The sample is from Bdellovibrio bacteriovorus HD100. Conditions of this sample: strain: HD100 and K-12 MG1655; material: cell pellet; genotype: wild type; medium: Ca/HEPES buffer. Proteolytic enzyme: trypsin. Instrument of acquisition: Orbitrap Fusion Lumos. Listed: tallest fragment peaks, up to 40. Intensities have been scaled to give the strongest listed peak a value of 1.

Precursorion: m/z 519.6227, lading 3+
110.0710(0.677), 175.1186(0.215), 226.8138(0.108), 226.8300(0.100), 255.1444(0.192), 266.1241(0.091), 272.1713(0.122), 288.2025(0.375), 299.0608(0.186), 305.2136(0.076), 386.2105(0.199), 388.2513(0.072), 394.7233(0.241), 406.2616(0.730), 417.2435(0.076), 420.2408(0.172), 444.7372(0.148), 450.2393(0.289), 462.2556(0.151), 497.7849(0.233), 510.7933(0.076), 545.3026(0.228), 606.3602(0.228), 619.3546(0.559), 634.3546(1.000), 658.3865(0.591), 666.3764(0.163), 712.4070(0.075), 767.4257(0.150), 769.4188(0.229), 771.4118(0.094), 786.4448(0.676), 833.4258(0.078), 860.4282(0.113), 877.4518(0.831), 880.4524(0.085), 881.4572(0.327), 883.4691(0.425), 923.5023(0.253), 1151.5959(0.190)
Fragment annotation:
y1 +R 175.1186
y2 +I 288.2025
y3 +E 417.2435
y4 +Q 545.3026
y5 +L 658.3865
y6 +Q 786.4448
y7 +H 923.5023
y7++ 462.2556
y9 +PM 1151.5959
b1 +[+304.2071]-T 406.2616
b3 +PM 634.3546
b4 +H 771.4118
b4++ 386.2105
b5++ +Q 450.2393
y6-NH3 769.4188
b5-H2O 881.4572
a3 606.3602
internal HQ 266.1241
immonium H 110.0710
whole tag 305.2136
Call: [+304.2071]-TPMHQLQEIR
Probability correct: 0.99
Mods: a TMTpro tag on the N-terminus
Formula: C61[13C]7H114N18[15N]2O19S
Calculated mass: 1555.8465 Da
Error: -0.2 ppm
Intensity explained: 62%
Bonds covered: 8 of 9
Protein match: Polyphosphate kinase (ppk, Q6MP55)
Protein positions: 101-110
Organism: Bdellovibrio bacteriovorus